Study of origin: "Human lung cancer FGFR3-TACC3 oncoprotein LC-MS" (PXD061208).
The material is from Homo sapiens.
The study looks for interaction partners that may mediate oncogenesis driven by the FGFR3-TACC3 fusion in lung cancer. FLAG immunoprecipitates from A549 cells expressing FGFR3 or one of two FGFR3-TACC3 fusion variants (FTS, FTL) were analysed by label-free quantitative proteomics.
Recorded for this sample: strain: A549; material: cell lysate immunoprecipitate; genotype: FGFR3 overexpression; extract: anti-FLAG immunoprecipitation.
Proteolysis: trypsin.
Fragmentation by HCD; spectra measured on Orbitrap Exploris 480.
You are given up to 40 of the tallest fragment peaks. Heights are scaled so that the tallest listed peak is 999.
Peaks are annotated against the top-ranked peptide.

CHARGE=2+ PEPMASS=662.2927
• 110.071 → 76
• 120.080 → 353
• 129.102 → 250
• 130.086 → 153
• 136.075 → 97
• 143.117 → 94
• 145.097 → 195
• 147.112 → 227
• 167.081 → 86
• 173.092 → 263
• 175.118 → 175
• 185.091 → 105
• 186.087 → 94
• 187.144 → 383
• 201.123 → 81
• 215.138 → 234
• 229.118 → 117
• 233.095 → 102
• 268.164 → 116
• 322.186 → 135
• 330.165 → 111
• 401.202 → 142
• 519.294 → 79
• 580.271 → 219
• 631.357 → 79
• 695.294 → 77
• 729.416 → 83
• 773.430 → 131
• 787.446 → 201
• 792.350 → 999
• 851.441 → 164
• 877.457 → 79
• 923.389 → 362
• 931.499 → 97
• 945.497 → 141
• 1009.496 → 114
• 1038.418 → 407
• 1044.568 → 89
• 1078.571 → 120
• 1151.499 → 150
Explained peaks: [(792.350, "y6"), (1038.418, "y8"), (187.144, "internal-TL-28"), (923.389, "y7"), (120.080, "imm(F)"), (173.092, "b2"), (215.138, "internal-TL"), (580.271, "y4"), (145.097, "a2"), (175.118, "y1"), (1151.499, "y9"), (401.202, "b4"), (322.186, "y2"), (229.118, "internal-LD"), (268.164, "b3-18"), (330.165, "internal-TLD"), (201.123, "internal-LD-28"), (695.294, "y5")]
Match: ATLDMPDEEFR (0.99)
Elemental formula: C56H86N14O21S
Calculated monoisotopic mass: 1322.5813 Da
Bond coverage: 8 of 10
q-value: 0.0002
Source protein: UPF0488 protein C8orf33 (C8orf33, Q9H7E9)
Organism: Homo sapiens
Precursor neutral mass: 1322.571 Da